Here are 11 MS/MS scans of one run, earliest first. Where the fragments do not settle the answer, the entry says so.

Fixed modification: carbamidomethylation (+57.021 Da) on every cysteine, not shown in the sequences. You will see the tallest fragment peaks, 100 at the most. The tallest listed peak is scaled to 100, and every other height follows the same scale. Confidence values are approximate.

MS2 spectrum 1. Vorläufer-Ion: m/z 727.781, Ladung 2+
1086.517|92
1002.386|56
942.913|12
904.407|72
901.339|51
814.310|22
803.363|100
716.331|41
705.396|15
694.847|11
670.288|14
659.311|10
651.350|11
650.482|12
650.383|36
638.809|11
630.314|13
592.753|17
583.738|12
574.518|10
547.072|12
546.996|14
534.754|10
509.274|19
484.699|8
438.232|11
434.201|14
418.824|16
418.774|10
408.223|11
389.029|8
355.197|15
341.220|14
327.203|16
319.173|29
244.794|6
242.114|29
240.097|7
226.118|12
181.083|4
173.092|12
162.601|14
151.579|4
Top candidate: TAS(ph)LTSGGS(ph)VDGSR - very strong
Modified residues: phosphorylation on S3 and phosphorylation on S9
Theoretical neutral mass: 1453.5487 Da
Share of listed intensity explained: 51%
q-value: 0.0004
Neutral mass: 1453.547 Da
Explained peaks:
y3: 319.173
y4: 434.201
y8: 814.310
y9: 901.339
y10: 1002.386
b2: 173.092
y7-98: 659.311
y8-98: 716.331
y9-98: 803.363
y10-98: 904.407
y12-98(2+): 592.753
b3-98: 242.114
b4-98: 355.197

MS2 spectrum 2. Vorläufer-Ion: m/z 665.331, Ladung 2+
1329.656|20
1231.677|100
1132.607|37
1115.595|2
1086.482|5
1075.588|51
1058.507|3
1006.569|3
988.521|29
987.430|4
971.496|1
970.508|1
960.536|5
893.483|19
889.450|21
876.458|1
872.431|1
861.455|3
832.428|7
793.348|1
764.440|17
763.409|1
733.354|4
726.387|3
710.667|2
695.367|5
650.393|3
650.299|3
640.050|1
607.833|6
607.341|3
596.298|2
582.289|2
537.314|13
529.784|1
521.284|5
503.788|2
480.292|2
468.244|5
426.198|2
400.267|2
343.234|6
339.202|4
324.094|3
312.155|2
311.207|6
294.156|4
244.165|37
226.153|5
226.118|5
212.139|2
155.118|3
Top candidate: VGS(ph)LENIGHVPK - very strong
Modified residues: phosphorylation on S3
Theoretical neutral mass: 1328.6490 Da
Share of listed intensity explained: 63%
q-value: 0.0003
Source protein: Microtubule-associated protein tau-like isoform X1 (LOC113048151, A0A6P6K088)
Location: 625-636
Neutral mass: 1328.647 Da
Explained peaks:
y2: 244.165
y3: 343.234
y4: 480.292
y5: 537.314
y6: 650.393
y7: 764.440
y8: 893.483
y9: 1006.569
y9(2+): 503.788
b3: 324.094
b7: 793.348
b9: 987.430
y2-18: 226.153
y8-17: 876.458
y10-98: 1075.588
y11-98: 1132.607
b3-98: 226.118
b4-98: 339.202
b5-98: 468.244
b6-98: 582.289
b7-98: 695.367
b9-98: 889.450
b10-98: 988.521
parent: 1329.656
internal GHV: 294.156

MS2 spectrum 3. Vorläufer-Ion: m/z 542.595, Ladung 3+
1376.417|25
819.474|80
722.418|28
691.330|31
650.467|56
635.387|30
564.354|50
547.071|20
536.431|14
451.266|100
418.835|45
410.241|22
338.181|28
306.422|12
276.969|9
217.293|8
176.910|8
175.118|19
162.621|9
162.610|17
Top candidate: GSSGSHLT(ph)PSAILYR - very weak; GS(ph)SGSHLTPSAILYR - very weak; GSS(ph)GSHLTPSAILYR - very weak; GSSGS(ph)HLTPSAILYR - very weak
Localization is not certain.
Neutral mass: 1624.763 Da
Explained peaks for the leading candidate:
y1: 175.118
y2: 338.181
y3: 451.266
y4: 564.354
y5: 635.387
y6: 722.418
y7: 819.474
y7(2+): 410.241

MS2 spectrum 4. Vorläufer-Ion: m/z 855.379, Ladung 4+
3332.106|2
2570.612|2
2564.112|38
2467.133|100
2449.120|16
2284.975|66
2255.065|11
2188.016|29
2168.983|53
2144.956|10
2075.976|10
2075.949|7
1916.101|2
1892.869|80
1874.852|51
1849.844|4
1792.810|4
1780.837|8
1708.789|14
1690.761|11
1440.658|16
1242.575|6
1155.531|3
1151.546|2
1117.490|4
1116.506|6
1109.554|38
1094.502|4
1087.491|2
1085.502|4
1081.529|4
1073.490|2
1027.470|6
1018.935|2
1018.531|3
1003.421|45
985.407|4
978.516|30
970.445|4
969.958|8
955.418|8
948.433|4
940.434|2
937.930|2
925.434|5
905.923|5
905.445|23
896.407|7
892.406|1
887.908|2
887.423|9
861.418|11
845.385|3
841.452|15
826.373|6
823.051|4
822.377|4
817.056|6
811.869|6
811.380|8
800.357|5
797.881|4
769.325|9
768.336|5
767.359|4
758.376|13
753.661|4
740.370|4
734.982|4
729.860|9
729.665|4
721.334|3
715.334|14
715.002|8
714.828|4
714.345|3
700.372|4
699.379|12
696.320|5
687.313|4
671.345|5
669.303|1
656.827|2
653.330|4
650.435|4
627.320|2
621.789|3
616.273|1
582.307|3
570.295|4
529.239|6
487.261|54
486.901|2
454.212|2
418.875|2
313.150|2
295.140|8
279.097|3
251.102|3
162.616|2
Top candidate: RVTINDAAHMPHDYSTT(ph)PGGTLFSTT(ph)PGGTR - weak; RVTINDAAHMPHDYST(ph)TPGGTLFSTT(ph)PGGTR - very weak; RVTINDAAHMPHDYSTT(ph)PGGTLFST(ph)TPGGTR - very weak
Localization is not certain.
Neutral mass: 3417.487 Da
Explained peaks for the leading candidate:
y5: 487.261
y7: 769.325
y9: 1003.421
y10: 1116.506
y14(2+): 714.828
b6: 699.379
b8: 841.452
b9: 978.516
b10: 1109.554
b13(3+): 486.901
b14(2+): 811.380
b15: 1708.789
b21(3+): 768.336
y6-98: 570.295
y7-98: 671.345
y8-98: 758.376
y9-98: 905.445
y9-18: 985.407
y10-98: 1018.531
b13-17(2+): 721.334
b15-18: 1690.761
b16-17: 1792.810
b16-18(2+): 896.407
b17-98: 1892.869
b21-18: 2284.975
internal YS: 251.102
internal DY: 279.097
internal PGGT: 313.150

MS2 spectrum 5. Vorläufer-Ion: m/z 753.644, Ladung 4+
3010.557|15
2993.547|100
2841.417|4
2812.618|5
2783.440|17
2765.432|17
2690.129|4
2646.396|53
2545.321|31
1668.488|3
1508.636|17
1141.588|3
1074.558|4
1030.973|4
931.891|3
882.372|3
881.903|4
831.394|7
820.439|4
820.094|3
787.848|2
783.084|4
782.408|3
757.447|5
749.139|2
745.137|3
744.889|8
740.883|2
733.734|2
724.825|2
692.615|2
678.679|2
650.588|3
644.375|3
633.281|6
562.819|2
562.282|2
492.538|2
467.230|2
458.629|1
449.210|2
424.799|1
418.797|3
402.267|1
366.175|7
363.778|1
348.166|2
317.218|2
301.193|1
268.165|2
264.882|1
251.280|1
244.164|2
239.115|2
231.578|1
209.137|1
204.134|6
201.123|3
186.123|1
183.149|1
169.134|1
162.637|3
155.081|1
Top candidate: EVHTSLFPQPVRDTPERYDTAIAALGK - strong
Modified residues: none
Theoretical neutral mass: 3010.5512 Da
Share of listed intensity explained: 39%
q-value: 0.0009
Source protein: Leucine-rich repeat-containing protein DDB_G0290503 (LOC113044981, A0A6P6JM75)
Location: 1181-1207
Neutral mass: 3010.547 Da
Explained peaks:
y2: 204.134
y3: 317.218
y21(3+): 782.408
y22(3+): 820.094
y23: 2545.321
y24: 2646.396
y25: 2783.440
b3: 366.175
b4: 467.230
y2-18: 186.123
y25-18: 2765.432
b3-18: 348.166
b4-18: 449.210
b13-18(2+): 744.889
a2: 201.123
parent-18(4+): 749.139

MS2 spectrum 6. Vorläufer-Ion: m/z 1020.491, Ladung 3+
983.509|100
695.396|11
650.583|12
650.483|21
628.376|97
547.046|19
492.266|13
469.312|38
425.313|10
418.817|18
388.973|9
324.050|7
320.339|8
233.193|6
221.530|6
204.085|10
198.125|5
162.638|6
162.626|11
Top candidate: KQVIPPPPPPIEEENDS(ph)EPEEPSGIVR - weak
Neutral mass: 3058.451 Da
Explained peaks:
y6: 628.376
y9: 983.509
y9(2+): 492.266
b4: 469.312

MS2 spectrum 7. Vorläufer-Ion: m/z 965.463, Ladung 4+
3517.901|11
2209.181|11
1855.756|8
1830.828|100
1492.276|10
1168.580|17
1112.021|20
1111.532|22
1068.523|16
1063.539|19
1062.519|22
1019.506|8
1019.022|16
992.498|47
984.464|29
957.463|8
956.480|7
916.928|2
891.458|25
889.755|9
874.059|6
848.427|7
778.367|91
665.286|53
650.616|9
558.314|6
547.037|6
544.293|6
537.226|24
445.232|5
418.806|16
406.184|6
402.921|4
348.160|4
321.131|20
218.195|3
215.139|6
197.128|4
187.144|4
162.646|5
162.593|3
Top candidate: YDKPPLRPHLY(ph)PQHSVDLATEEEATLIQMCAR - weak; YDKPPLRPHLYPQHS(ph)VDLATEEEATLIQMCAR - very weak; YDKPPLRPHLYPQHSVDLAT(ph)EEEATLIQMCAR - very weak
Localization is not certain.
Neutral mass: 3857.823 Da
Explained peaks for the leading candidate:
y3: 406.184
y4: 537.226
y5: 665.286
y6: 778.367
y7: 891.458
y8: 992.498
y9: 1063.539
b17(2+): 1062.519
b22(3+): 889.755
y16-18(2+): 916.928
b9-17(2+): 544.293
internal TL-28: 187.144
internal TL-18: 197.128
internal TL: 215.139

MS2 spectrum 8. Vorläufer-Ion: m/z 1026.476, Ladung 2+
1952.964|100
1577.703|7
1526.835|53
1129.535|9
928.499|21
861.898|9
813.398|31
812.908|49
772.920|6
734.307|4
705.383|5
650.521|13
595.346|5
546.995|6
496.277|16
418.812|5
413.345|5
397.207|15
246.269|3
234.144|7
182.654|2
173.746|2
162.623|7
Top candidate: TLDPRVS(ph)VDS(ph)NLVVYSK - strong
Modified residues: phosphorylation on S7 and phosphorylation on S10
Theoretical neutral mass: 2050.9378 Da
Share of listed intensity explained: 26%
Neutral mass: 2050.937 Da
Explained peaks:
y2: 234.144
y3: 397.207
y4: 496.277
y5: 595.346
y14(2+): 861.898
y14-98(2+): 812.908

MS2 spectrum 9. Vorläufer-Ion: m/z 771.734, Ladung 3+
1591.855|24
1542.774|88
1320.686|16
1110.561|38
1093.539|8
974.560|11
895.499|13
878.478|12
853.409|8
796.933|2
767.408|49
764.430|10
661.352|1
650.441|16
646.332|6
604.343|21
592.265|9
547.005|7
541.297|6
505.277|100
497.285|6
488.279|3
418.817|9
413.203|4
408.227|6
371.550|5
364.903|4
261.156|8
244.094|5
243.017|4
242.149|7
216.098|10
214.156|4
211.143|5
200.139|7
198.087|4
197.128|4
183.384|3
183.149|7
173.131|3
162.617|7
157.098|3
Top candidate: QLLKTES(ph)LPLSQQYVPFGGK - moderate; QLLKT(ph)ESLPLSQQYVPFGGK - very weak
Localization is not certain.
Neutral mass: 2312.180 Da
Explained peaks for the leading candidate:
y3: 261.156
y4: 408.227
y5: 505.277
y6: 604.343
y7: 767.408
y10: 1110.561
y12: 1320.686
b2: 242.149
y10-17: 1093.539
a2: 214.156
internal LP-28: 183.149
internal VP: 197.128
internal SQ-18: 198.087
internal LP: 211.143
internal SQ: 216.098

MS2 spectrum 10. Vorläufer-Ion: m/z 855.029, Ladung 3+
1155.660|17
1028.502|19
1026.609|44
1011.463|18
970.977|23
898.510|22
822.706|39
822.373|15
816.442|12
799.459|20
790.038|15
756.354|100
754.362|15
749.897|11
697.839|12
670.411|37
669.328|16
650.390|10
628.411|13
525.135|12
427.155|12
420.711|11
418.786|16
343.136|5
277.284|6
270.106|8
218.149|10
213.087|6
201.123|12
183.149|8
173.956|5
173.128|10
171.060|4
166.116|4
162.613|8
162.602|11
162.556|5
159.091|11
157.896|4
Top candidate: AGNS(ph)DS(ph)EDEETLEKVEPILEAK - weak; AGNS(ph)DSEDEET(ph)LEKVEPILEAK - very weak
Localization is not certain.
Neutral mass: 2562.065 Da
Explained peaks for the leading candidate:
y2: 218.149
y6: 670.411
y7: 799.459
y8: 898.510
y9: 1026.609
y10: 1155.660
b5: 525.135
y2-17: 201.123
y17-98(2+): 970.977
y17-17(2+): 1011.463
y18-98(2+): 1028.502
b5-98: 427.155
parent-98(3+): 822.373
parent-98(3+) M+1: 822.706

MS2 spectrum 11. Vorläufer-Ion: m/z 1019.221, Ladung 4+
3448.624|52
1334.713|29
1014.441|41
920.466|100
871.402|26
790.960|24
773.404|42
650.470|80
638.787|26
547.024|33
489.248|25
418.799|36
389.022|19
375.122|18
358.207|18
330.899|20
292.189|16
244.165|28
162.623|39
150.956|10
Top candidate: (ac)-MDPS(ph)QHNPPAGHQIVHVRGDSETDLEALFNAVMNPK - very weak; (ac)-MDPSQHNPPAGHQIVHVRGDS(ph)ETDLEALFNAVMNPK - very weak; (ac)-MDPSQHNPPAGHQIVHVRGDSET(ph)DLEALFNAVMNPK - very weak
Localization is not certain.
Neutral mass: 4072.855 Da
Explained peaks for the leading candidate:
y2: 244.165
y3: 358.207
y4: 489.248
y7: 773.404
y8: 920.466
b27(3+): 1014.441

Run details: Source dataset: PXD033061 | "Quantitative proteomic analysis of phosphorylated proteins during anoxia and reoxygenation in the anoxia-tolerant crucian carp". Biological source: Carassius carassius. Conditions of this sample: material: brain; extract: phosphopeptides (TiO2 enrichment). Digestion protease: trypsin. Which instrument? Q Exactive.